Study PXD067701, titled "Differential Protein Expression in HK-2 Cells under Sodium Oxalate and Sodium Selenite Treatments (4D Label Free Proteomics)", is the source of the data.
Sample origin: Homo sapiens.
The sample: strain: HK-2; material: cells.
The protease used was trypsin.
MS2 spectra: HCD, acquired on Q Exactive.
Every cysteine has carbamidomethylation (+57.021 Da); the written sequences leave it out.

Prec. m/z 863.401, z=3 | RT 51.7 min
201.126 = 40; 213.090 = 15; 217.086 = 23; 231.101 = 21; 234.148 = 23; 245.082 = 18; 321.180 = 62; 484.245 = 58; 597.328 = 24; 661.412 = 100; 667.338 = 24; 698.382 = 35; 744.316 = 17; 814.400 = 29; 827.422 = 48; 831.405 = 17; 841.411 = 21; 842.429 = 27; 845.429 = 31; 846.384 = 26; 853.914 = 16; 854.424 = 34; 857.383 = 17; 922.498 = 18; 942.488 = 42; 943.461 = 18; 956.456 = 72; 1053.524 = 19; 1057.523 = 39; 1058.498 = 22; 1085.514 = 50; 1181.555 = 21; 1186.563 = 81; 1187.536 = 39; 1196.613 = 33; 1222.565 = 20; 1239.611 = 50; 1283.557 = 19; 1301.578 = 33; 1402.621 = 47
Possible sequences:
- SLLSHEFQDETDTEEETLYSSK - near certain
Modified residues: none
Molecular formula: C110H166N26O46
Theoretical neutral mass: 2587.1450 Da
Intensity explained: 59%
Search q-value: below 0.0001
Protein: Carboxypeptidase D (CPD, O75976)
Neutral mass: 2587.181 Da
Stretches of unproven order: S1-L2, L3-E6, E10-T11, S21-K22
Fragment ions:
201.13 b2
213.09 internal ET-H2O
217.09 internal TD
231.10 internal ET
234.15 y2
321.18 y3
484.25 y4
597.33 y5
667.34 b6
698.38 y6
814.40 b7
827.42 y7
857.38 p-H2O+++
942.49 b8
956.46 y8
1057.52 b9
1085.51 y9
1186.56 y10
1283.56 y11-H2O
1301.58 y11
1402.62 b12